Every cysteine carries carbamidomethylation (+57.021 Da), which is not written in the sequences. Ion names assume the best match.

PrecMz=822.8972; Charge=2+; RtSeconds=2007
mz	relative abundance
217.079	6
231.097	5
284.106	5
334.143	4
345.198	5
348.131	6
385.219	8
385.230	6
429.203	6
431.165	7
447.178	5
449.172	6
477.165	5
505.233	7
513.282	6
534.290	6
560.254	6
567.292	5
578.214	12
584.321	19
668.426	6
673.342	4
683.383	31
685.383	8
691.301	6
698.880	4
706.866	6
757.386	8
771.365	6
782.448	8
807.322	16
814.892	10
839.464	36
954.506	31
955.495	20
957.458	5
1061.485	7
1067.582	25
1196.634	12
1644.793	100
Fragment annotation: 385.219 -> y3 +THK, 513.282 -> y4 +Q, 584.321 -> y5 +A, 683.383 -> y6 +V, 782.448 -> y7 +V, 839.464 -> y8 +G, 954.506 -> y9 +D, 1067.582 -> y10 +L, 534.290 -> y10(2+), 1196.634 -> y11 +E, 706.866 -> y13(2+) +SE, 757.386 -> y14(2+) +T, 449.172 -> b4, 578.214 -> b5 +E, 691.301 -> b6 +L, 1061.485 -> b10, 567.292 -> y5-17, 431.165 -> b4-18, 1644.793 -> prec
Assignment: MTSEELDGVVAQTHK
Probability correct: 0.99
Alternatives: none found
Modified residues: none
Chemical formula: C68H113N19O26S
Error: -1.6 ppm
Intensity explained: 70%
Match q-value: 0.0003
From protein: DUF72 domain-containing protein (CCNA_03207, A0A0H3CBQ6)

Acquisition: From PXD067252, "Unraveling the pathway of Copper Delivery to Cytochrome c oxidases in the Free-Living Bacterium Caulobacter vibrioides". organism=Caulobacter vibrioides NA1000. The sample: strain: NA1000; material: whole cells. Enzyme used for proteolysis: trypsin. These spectra were measured on timsTOF Pro.